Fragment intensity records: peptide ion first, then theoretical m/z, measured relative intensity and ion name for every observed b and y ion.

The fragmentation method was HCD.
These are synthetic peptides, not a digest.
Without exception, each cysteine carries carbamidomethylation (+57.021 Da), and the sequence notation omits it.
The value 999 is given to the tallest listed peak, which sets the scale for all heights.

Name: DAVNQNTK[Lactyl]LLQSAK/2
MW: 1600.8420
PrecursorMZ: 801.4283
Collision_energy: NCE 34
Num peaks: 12
147.113 999 y1
187.071 552 b2
218.150 351 y2
286.140 156 b3
305.182 423 y3
433.241 501 y4
546.325 434 y5
659.409 463 y6
859.525 257 y7
960.572 388 y8
1074.615 400 y9
1316.717 220 y11

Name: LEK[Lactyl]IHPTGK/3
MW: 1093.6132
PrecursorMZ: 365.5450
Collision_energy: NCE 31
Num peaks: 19
147.113 131 y1
201.621 223 y4²⁺
204.134 204 y2
243.134 157 b2
270.150 69 y5²⁺
305.182 151 y3
326.692 49 y6²⁺
347.200 42 b5²⁺
402.235 999 y4
426.751 548 y7²⁺
443.250 165 b3
446.250 24 b7²⁺
474.761 6 b8²⁺
491.272 325 y8²⁺
539.294 290 y5
556.334 16 b4
652.378 194 y6
693.393 14 b5
852.494 20 y7

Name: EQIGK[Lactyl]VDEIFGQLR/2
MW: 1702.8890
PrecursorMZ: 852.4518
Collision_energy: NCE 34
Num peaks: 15
175.119 999 y1
258.108 449 b2
288.203 173 y2
371.193 42 b3
416.262 23 y3
473.283 175 y4
620.352 256 y5
733.436 133 y6
862.478 336 y7
977.505 603 y8
1076.573 594 y9
1276.690 128 y10
1333.711 521 y11
1416.701 31 b12
1446.795 186 y12

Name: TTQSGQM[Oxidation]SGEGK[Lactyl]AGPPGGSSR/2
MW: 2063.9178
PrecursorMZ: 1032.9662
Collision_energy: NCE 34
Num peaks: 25
175.119 95 y1
203.103 28 b2
262.151 106 y2
331.161 24 b3
349.183 62 y3
406.204 76 y4
418.193 25 b4
463.226 125 y5
475.215 18 b5
560.279 266 y6
603.273 25 b6
657.331 801 y7
714.353 999 y8
750.309 34 b7
785.390 755 y9
894.362 14 b9
985.506 140 y10
1042.528 498 y11
1171.570 124 y12
1228.592 320 y13
1315.624 414 y14
1462.659 113 y15
1590.718 15 y16
1647.739 40 y17
1734.771 52 y18

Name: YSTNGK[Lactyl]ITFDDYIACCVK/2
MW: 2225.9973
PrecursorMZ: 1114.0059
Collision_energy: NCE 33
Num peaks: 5
147.113 602 y1
246.181 561 y2
251.103 693 b2
1143.481 999 y9
1875.862 470 y15

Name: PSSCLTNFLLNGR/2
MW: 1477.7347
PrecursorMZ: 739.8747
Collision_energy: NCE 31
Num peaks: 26
175.119 306 y1
185.092 402 b2
232.140 206 y2
272.124 157 b3
346.183 417 y3
360.214 2 y6²⁺
432.155 244 b4
459.267 433 y4
545.239 130 b5
572.352 434 y5
604.316 27 y10²⁺
646.286 56 b6
647.832 7 y11²⁺
691.348 14 y12²⁺
719.420 348 y6
760.329 59 b7
833.463 516 y7
907.398 89 b8
934.510 999 y8
1047.595 383 y9
1133.566 65 b10
1207.625 286 y10
1247.609 5 b11
1294.657 388 y11
1304.630 13 b12
1381.689 381 y12

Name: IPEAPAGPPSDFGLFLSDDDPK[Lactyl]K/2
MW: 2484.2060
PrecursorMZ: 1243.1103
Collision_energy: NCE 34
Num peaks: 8
147.113 302 y1
211.144 204 b2
340.187 266 b3
347.229 161 y2
411.224 384 b4
444.282 999 y3
876.395 208 y7
1849.885 163 y16

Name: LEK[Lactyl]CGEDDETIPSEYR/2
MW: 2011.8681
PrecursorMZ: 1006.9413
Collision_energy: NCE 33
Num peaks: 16
175.119 66 y1
243.134 37 b2
338.182 151 y2
443.250 155 b3
467.225 17 y3
554.257 38 y4
555.259 16 y9²⁺
651.310 999 y5
660.302 27 b5
764.394 78 y6
865.441 91 y7
994.484 99 y8
1109.511 100 y9
1224.538 109 y10
1353.580 36 y11
1410.602 218 y12

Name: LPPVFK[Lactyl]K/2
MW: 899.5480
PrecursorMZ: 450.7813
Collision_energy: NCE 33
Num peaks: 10
147.113 49 y1
211.144 190 b2
308.197 7 b3
345.713 301 y5²⁺
347.229 279 y2
394.239 614 y6²⁺
494.297 394 y3
593.366 140 y4
690.419 999 y5
787.471 115 y6